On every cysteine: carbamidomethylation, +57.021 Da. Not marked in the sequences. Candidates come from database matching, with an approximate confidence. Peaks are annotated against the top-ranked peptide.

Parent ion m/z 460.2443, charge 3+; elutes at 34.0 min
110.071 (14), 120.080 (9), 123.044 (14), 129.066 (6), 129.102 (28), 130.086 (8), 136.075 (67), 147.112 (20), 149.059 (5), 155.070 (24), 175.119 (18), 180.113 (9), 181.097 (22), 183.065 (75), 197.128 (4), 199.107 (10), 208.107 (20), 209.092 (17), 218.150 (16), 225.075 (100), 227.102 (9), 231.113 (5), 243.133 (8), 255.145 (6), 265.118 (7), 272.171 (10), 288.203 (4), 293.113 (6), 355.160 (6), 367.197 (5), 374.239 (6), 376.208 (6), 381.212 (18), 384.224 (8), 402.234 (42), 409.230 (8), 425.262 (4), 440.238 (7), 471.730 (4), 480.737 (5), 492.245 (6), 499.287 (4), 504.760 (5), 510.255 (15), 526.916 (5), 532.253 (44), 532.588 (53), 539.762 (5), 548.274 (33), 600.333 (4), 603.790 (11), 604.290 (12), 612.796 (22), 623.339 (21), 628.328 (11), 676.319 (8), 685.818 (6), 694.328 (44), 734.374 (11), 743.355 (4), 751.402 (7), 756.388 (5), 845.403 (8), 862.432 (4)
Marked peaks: 147.11 [y1]; 218.15 [y2]; 381.21 [y3]; 510.26 [y4]; 623.34 [y5]; 751.40 [y6]; 402.23 [b4]; 499.29 [b5]; 628.33 [b6]; 756.39 [b7]; 129.10 [y1-H2O]; 130.09 [y1-NH3]; 492.25 [y4-H2O]; 734.37 [y6-NH3]; 367.20 [y6-H2O++]; 862.43 [y7-H2O]; 480.74 [y8-NH3++]; 199.11 [b2-NH3]; 384.22 [b4-H2O]; 374.24 [a4]; 600.33 [a6]; 355.16 [int. PEQ]; 136.08 [Imm-Y]
Possible peptides:
1. KSSVPEQLEYAK [99%]
PTMs: none
Molecular formula: C61H99N15O21
Precursor error: -2.1 ppm
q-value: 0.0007

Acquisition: Conditions of this sample: organism: Brassica napus; material: rapeseed protein isolate; extract: alkaline extraction, acid precipitation, soluble at pH 7.2, ultrafiltration 3 kDa. Digestion protease: trypsin. Instrument: Orbitrap Exploris 480, HCD.